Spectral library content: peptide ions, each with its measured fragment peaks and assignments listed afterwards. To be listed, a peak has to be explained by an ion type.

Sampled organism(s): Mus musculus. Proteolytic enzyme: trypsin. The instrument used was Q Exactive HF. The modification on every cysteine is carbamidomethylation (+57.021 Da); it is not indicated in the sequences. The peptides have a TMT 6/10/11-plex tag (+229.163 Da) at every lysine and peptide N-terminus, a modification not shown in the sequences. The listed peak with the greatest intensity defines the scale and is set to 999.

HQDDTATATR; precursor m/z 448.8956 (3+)
'101.072' '463' = imm Q
'110.072' '534' = imm H
'112.087' '78' = imm R-17
'145.097' '205' = TA-28 internal
'155.082' '91' = TA-18 internal
'158.093' '230' = y1-17
'173.092' '211' = TA internal
'175.119' '609' = y1
'184.118' '385' = b1^2+
'199.072' '66' = DT-18 internal
'217.083' '24' = DT internal
'230.171' '999' = cleaved tag
'244.093' '66' = QD internal
'248.148' '290' = b2^2+
'256.129' '32' = TAT-18 internal
'259.140' '312' = y2-17
'274.140' '41' = TAT internal
'276.167' '135' = y2
'297.148' '396' = b3-17^2+
'305.661' '435' = b3^2+
'330.177' '90' = y3-17
'339.234' '348' = a1
'345.176' '27' = TATA internal
'347.204' '300' = y3
'354.168' '28' = b4-18^2+
'354.662' '146' = b4-17^2+
'363.175' '388' = b4^2+
'367.230' '961' = b1
'404.694' '147' = b5-18^2+
'430.243' '58' = y4-18
'495.289' '145' = b2
'501.280' '74' = y5-18
'519.289' '410' = y5
'602.329' '31' = y6-18
'610.315' '108' = b3
'620.338' '287' = y6
'708.314' '24' = b4-17
'717.351' '36' = y7-18
'725.342' '245' = b4
'735.364' '80' = y7
'808.379' '25' = b5-18
'850.393' '76' = y8
Match confidence: near certain

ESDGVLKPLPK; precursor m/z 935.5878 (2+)
'102.056' '26' = imm E
'230.171' '999' = cleaved tag
'331.218' '79' = a1
'359.213' '103' = b1
'376.276' '182' = y1
'446.244' '50' = b2
'455.318' '25' = y2-18
'471.350' '28' = LK internal
'473.329' '857' = y2
'520.865' '28' = y5^2+
'561.273' '290' = b3
'568.403' '38' = y3-18
'586.416' '47' = y3
'594.357' '109' = b7^2+
'618.294' '129' = b4
'627.441' '73' = GVLK internal
'642.886' '24' = b8^2+
'655.453' '66' = y8^2+
'655.955' '69' = y8^2+ M+1
'683.467' '288' = y4
'689.368' '142' = a5
'699.425' '37' = b9^2+
'699.926' '45' = b9^2+ M+1
'717.363' '199' = b5
'802.453' '23' = a6
'830.445' '126' = b6
'927.079' '18' = precursor-17^2+
'1040.728' '44' = y5
'1159.711' '55' = a7
'1187.707' '151' = b7
'1309.902' '31' = y8
'1369.847' '17' = a9
'1370.854' '21' = a9 M+1
'1397.849' '29' = b9
'1398.848' '32' = b9 M+1
Match confidence: near certain

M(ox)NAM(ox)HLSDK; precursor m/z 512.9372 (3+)
'110.072' '999' = imm H
'223.156' '49' = HL-28 internal
'230.171' '353' = cleaved tag
'251.151' '37' = HL internal
'376.276' '311' = y1
'414.743' '27' = y5^2+
'427.251' '97' = b2-64
'463.254' '22' = a2
'491.249' '126' = b2
'491.304' '84' = y2
'498.288' '224' = b3-64
'534.291' '35' = a3
'560.326' '13' = y3-18
'562.287' '159' = b3
'578.336' '459' = y3
'645.324' '207' = b4-64
'691.421' '202' = y4
'709.321' '43' = b4
'782.383' '13' = b5-64
'828.477' '26' = y5
Match confidence: near certain